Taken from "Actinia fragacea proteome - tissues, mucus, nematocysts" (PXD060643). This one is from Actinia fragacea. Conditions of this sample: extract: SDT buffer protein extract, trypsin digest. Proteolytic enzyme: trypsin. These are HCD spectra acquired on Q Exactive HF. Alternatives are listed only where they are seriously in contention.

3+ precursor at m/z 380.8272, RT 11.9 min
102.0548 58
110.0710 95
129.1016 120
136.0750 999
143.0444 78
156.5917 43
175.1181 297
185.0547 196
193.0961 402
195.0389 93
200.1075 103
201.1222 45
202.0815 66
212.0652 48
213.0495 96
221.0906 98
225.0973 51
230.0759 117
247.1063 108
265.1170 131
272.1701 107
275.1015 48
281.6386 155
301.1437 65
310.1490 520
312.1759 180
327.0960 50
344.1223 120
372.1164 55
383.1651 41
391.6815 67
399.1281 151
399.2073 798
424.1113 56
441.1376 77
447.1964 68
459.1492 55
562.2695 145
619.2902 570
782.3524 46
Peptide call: DNEYGYSHR
Match confidence: confident
Elemental formula: C48H65N15O18
Mass error: -3.0 ppm
Bond coverage: 7 of 8
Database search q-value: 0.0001
Source protein: Glyceraldehyde-3-phosphate dehydrogenase (LOC116300146, A0A6P8I9T7)
Position in protein: 315-323
Residues whose order the peaks leave open: D1-N2
Assignments: imm E (102.0548); imm H (110.0710); imm Y (136.0750); y(2)++ (156.5917); y(1) (175.1181); internal-YG-CO (193.0961); y(3)++ (200.1075); a(2) (202.0815); b(2)-H2O (212.0652); b(2)-NH3 (213.0495); internal-YG (221.0906); internal-SH (225.0973); b(2) (230.0759); y(4)++ (281.6386); y(5)-H2O++ (301.1437); y(5)++ (310.1490); y(2) (312.1759); y(6)-NH3++ (383.1651); y(6)++ (391.6815); y(3) (399.2073); y(7)-H2O++ (447.1964); y(4) (562.2695); y(5) (619.2902); y(6) (782.3524)